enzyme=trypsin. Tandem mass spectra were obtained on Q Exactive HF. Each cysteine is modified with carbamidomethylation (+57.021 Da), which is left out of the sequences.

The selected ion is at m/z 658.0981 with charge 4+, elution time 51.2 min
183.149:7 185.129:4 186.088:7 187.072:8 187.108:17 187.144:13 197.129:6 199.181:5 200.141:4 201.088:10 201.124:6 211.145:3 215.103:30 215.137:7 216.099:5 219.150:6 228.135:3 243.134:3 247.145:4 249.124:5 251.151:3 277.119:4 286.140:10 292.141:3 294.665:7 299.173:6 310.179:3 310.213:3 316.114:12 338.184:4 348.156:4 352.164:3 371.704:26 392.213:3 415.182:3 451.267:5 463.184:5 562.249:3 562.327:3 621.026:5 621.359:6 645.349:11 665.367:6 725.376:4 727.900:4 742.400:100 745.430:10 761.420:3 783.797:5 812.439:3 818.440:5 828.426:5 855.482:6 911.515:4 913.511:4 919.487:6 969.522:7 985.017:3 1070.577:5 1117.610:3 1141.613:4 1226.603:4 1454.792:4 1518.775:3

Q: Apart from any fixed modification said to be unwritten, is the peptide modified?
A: No modification to report.

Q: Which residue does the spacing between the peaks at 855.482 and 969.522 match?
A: Spacing 114.040 -> asparagine (N), residue mass 114.043.

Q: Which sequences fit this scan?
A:
  VDAEFVSLLHDVYATNIPGHLYR: near certain

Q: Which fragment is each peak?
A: 183.149 is int IP-CO, 187.072 is int DA, 187.108 is a2, 200.141 is int NI-CO, 201.088 is int AE, 201.124 is int SL, 211.145 is int IP, 215.103 is b2, 216.099 is int TN, 219.150 is int FV-CO, 228.135 is int NI, 247.145 is int FV, 249.124 is int EF-CO, 251.151 is int LH, 277.119 is int EF, 286.140 is b3, 292.141 is int PGH, 294.665 is y4++, 316.114 is int DAE, 338.184 is y2, 348.156 is int AEF, 352.164 is int HDV, 371.704 is y6++, 415.182 is b4, 451.267 is y3, 463.184 is int DAEF, 562.249 is b5, 645.349 is y5, 725.376 is y6-NH3, 742.400 is y6, 828.426 is y14++, 855.482 is y7, 969.522 is y8, 985.017 is y17++, 1070.577 is y9, 1141.613 is y10, 1226.603 is b11, 1518.775 is y13

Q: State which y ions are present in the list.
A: y2, y3, y4, y5, y6, y7, y8, y9, y10, y13, y14 and y17.